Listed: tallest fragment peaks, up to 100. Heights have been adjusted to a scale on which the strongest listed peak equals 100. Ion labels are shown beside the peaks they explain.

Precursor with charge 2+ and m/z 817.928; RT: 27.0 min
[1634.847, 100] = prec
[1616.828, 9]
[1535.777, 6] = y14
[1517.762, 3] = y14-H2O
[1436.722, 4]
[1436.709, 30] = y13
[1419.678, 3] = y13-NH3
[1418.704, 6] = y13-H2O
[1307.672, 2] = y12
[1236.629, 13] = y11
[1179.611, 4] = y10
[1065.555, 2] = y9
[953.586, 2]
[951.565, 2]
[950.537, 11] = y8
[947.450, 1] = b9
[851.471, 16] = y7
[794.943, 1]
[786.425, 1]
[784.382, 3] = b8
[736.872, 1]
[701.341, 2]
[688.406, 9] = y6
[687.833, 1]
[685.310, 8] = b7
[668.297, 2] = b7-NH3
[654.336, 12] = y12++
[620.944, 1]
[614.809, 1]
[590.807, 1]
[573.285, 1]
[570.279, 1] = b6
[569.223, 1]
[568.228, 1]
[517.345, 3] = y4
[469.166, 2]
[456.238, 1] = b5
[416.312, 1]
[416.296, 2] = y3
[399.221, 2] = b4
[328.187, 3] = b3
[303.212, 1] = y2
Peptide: VVEAGNDVYGNTIKR
Match confidence: confident, 99%
Chemical formula: C70H115N21O24; Calculated monoisotopic mass: 1633.8424 Da; Share of listed intensity explained: 88%; Cleavages seen: 12 of 14; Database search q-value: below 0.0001; Measured neutral mass: 1633.841 Da

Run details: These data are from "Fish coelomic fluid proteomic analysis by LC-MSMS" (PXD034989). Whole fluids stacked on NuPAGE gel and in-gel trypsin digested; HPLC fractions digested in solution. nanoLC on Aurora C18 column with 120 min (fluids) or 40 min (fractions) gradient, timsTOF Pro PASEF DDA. Peptides were produced with trypsin as the protease. The mass spectrometer used for acquisition was timsTOF Pro.